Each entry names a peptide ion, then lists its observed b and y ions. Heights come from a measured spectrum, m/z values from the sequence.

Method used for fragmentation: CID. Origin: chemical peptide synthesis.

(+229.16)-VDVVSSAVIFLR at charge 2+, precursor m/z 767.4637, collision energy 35
* 288.203  2 [y(2)]
* 329.239  17 [b(1)]
* 435.271  21 [y(3)]
* 444.266  100 [b(2)]
* 543.334  35 [b(3)]
* 548.355  6 [y(4)]
* 642.402  26 [b(4)]
* 647.424  5 [y(5)]
* 718.461  8 [y(6)]
* 729.434  10 [b(5)]
* 805.493  12 [y(7)]
* 816.466  6 [b(6)]
* 887.504  28 [b(7)]
* 892.525  40 [y(8)]
* 986.572  43 [b(8)]
* 991.594  43 [y(9)]
* 1090.662  79 [y(10)]
* 1099.656  23 [b(9)]
* 1205.689  47 [y(11)]
* 1246.724  11 [b(10)]
* 1359.808  7 [b(11)]

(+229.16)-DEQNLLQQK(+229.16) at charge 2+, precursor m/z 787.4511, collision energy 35
* 345.197  72 [b(1)]
* 376.276  76 [y(1)]
* 474.240  60 [b(2)]
* 486.806  16 [y(6)^2+]
* 504.334  68 [y(2)]
* 602.298  48 [b(3)]
* 615.356  48 [y(8)^2+]
* 632.393  100 [y(3)]
* 716.341  68 [b(4)]
* 745.477  84 [y(4)]
* 829.425  88 [b(5)]
* 858.561  44 [y(5)]
* 942.509  96 [b(6)]
* 972.604  44 [y(6)]
* 1070.568  64 [b(7)]
* 1100.662  52 [y(7)]
* 1198.627  64 [b(8)]
* 1229.705  56 [y(8)]

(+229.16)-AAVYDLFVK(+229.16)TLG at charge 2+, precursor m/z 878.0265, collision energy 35
* 301.207  17 [b(1)]
* 372.244  32 [b(2)]
* 471.313  36 [b(3)]
* 634.376  16 [b(4)]
* 647.429  31 [y(4)]
* 733.445  100 [b(9)^2+]
* 746.497  22 [y(5)]
* 749.403  100 [b(5)]
* 783.968  82 [b(10)^2+]
* 840.510  78 [b(11)^2+]
* 862.487  20 [b(6)]
* 893.566  21 [y(6)]
* 1006.650  70 [y(7)]
* 1009.556  32 [b(7)]
* 1108.624  24 [b(8)]
* 1121.677  24 [y(8)]
* 1284.740  40 [y(9)]
* 1383.808  14 [y(10)]
* 1454.846  16 [y(11)]

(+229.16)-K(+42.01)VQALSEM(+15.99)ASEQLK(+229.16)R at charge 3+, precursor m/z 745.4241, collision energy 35
* 266.692  1 [y(2)^2+]
* 314.205  10 [b(3)^2+]
* 323.234  6 [y(3)^2+]
* 349.724  19 [b(4)^2+]
* 387.263  86 [y(4)^2+]
* 400.276  100 [b(1)]
* 406.266  18 [b(5)^2+]
* 449.782  4 [b(6)^2+]
* 451.785  12 [y(5)^2+]
* 495.301  13 [y(6)^2+]
* 499.344  68 [b(2)]
* 514.303  2 [b(7)^2+]
* 530.819  31 [y(7)^2+]
* 532.377  21 [y(2)]
* 587.821  11 [b(8)^2+]
* 604.337  59 [y(8)^2+]
* 623.339  11 [b(9)^2+]
* 627.403  55 [b(3)]
* 645.461  6 [y(3)]
* 666.855  15 [b(10)^2+]
* 698.440  78 [b(4)]
* 712.374  51 [y(10)^2+]
* 731.376  24 [b(11)^2+]
* 768.916  12 [y(11)^2+]
* 773.519  20 [y(4)]
* 795.406  3 [b(12)^2+]
* 804.435  30 [y(12)^2+]
* 811.524  68 [b(5)]
* 851.948  18 [b(13)^2+]
* 868.464  65 [y(13)^2+]
* 898.556  27 [b(6)]
* 902.562  10 [y(5)]
* 917.998  74 [y(14)^2+]
* 989.594  30 [y(6)]
* 1027.599  61 [b(7)]
* 1030.577  89 [b(14)^2+]
* 1060.631  9 [y(7)]
* 1174.634  7 [b(8)]
* 1207.667  6 [y(8)]
* 1245.671  5 [b(9)]
* 1332.703  19 [b(10)]
* 1336.709  3 [y(9)]
* 1461.746  11 [b(11)]
* 1589.804  3 [b(12)]
* 1702.888  2 [b(13)]

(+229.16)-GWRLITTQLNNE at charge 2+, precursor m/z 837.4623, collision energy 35
* 287.192  2 [b(1)]
* 376.146  2 [y(3)]
* 473.271  2 [b(2)]
* 489.230  2 [y(4)]
* 529.321  1 [b(7)^2+]
* 593.351  21 [b(8)^2+]
* 601.330  1 [y(10)^2+]
* 617.289  19 [y(5)]
* 629.372  6 [b(3)]
* 649.893  22 [b(9)^2+]
* 706.914  57 [b(10)^2+]
* 718.337  2 [y(6)]
* 742.456  6 [b(4)]
* 763.936  100 [b(11)^2+]
* 819.384  16 [y(7)]
* 855.540  14 [b(5)]
* 932.468  1 [y(8)]
* 956.588  9 [b(6)]
* 1057.636  39 [b(7)]
* 1185.694  12 [b(8)]
* 1201.654  2 [y(10)]
* 1298.778  13 [b(9)]
* 1412.821  5 [b(10)]

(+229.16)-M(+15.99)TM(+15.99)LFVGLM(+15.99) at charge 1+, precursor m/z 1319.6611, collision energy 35
* 478.253  2 [b(2)]
* 582.296  3 [y(5)]
* 625.289  5 [b(3)]
* 738.373  13 [b(4)]
* 885.441  38 [b(5)]
* 943.463  2 [y(8)]
* 984.510  93 [b(6)]
* 1041.531  23 [b(7)]
* 1154.615  100 [b(8)]

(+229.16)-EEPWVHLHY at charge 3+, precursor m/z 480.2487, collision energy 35
* 160.074  2 [y(2)^2+]
* 182.081  27 [y(1)]
* 285.145  44 [y(4)^2+]
* 319.140  43 [y(2)]
* 334.679  30 [y(5)^2+]
* 359.213  15 [b(1)]
* 427.719  4 [y(6)^2+]
* 432.224  31 [y(3)]
* 488.255  99 [b(2)]
* 504.261  45 [b(6)^2+]
* 540.767  2 [y(8)^2+]
* 560.803  40 [b(7)^2+]
* 569.283  100 [y(4)]
* 585.308  51 [b(3)]
* 629.333  78 [b(8)^2+]
* 668.352  73 [y(5)]
* 771.387  76 [b(4)]
* 854.431  8 [y(6)]
* 870.456  25 [b(5)]
* 1007.515  3 [b(6)]
* 1120.599  6 [b(7)]

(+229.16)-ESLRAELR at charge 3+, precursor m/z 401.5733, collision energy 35
* 175.119  6 [y(1)]
* 288.203  48 [y(2)]
* 358.219  16 [b(4)^2+]
* 359.213  7 [b(1)]
* 379.238  5 [y(6)^2+]
* 393.737  5 [b(5)^2+]
* 417.246  4 [y(3)]
* 422.754  14 [y(7)^2+]
* 446.245  11 [b(2)]
* 458.258  100 [b(6)^2+]
* 488.283  13 [y(4)]
* 514.801  13 [b(7)^2+]
* 559.329  5 [b(3)]

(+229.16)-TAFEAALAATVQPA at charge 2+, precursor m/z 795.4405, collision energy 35
* 315.166  23 [y(3)]
* 515.282  9 [y(5)]
* 586.320  9 [y(6)]
* 749.403  5 [b(5)]
* 820.440  5 [b(6)]
* 1004.561  23 [b(8)]
* 1075.599  36 [b(9)]
* 1176.646  9 [b(10)]
* 1275.715  27 [b(11)]
* 1403.773  100 [b(12)]